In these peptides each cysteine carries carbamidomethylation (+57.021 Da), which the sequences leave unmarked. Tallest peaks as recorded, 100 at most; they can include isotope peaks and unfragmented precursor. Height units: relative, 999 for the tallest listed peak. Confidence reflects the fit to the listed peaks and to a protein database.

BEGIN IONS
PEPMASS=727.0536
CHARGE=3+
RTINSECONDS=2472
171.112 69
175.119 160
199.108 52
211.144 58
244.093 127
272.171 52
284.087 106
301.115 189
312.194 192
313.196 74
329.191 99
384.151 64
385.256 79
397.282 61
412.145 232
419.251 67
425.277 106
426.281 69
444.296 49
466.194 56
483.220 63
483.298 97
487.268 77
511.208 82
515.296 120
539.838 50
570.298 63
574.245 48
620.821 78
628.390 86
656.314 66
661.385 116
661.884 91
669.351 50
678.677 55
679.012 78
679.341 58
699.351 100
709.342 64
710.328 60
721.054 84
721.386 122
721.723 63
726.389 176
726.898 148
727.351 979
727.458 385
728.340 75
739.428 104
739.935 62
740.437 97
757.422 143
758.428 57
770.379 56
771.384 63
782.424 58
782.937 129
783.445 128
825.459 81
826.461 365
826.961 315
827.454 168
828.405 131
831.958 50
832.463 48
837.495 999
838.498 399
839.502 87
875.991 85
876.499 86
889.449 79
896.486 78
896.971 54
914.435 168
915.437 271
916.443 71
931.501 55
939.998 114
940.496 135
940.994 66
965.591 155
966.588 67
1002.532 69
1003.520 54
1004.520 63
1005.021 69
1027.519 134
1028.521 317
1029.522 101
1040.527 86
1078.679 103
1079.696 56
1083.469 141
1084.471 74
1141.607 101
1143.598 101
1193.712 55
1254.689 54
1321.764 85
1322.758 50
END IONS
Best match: QGDQVSSGVGADIKPGNALPLR
Probability: 99%
Other candidates: none
PTMs: none; Molecular formula: C92H155N29O32; Error: -0.1 ppm; Explained intensity: 45%; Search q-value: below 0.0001; From protein: Large ribosomal subunit protein uL2 (rplB, Q0RRR8); Position in protein: 112-133; Residues the ladder does not order: Q1-D3, G8-V9, G10-A11, P15-L19, P20-L21
Annotated peaks: 175.119 -> y1, 211.144 -> internal LP, 244.093 -> internal DQ, 284.087 -> b3-NH3, 301.115 -> b3, 385.256 -> y3, 412.145 -> b4-NH3, 419.251 -> y8++, 483.298 -> y9++, 511.208 -> b5-NH3, 539.838 -> y10++, 661.385 -> y13++, 661.884 -> y13++ M+1, 721.054 -> p-H2O+++, 721.386 -> p-H2O+++ M+1, 721.723 -> p-H2O+++ M+2, 739.428 -> y15++, 739.935 -> y15++ M+1, 740.437 -> y15++ M+2, 782.937 -> y16++, 783.445 -> y16++ M+1, 826.461 -> y17++, 826.961 -> y17++ M+1, 837.495 -> y8, 838.498 -> y8 M+1, 839.502 -> y8 M+2, 875.991 -> y18++, 876.499 -> y18++ M+1, 889.449 -> b19-NH3++, 931.501 -> y19-NH3++, 965.591 -> y9, 966.588 -> y9 M+1, 1078.679 -> y10, 1083.469 -> b12-H2O, 1084.471 -> b12-H2O M+1, 1193.712 -> y11, 1321.764 -> y13, 1322.758 -> y13 M+1

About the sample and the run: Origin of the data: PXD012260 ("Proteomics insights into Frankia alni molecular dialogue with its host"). Organism of origin: Frankia alni ACN14a. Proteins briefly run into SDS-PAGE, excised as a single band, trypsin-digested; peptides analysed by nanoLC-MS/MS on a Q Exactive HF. Experimental condition: strain: ACN14a. Proteins were cut into peptides with trypsin.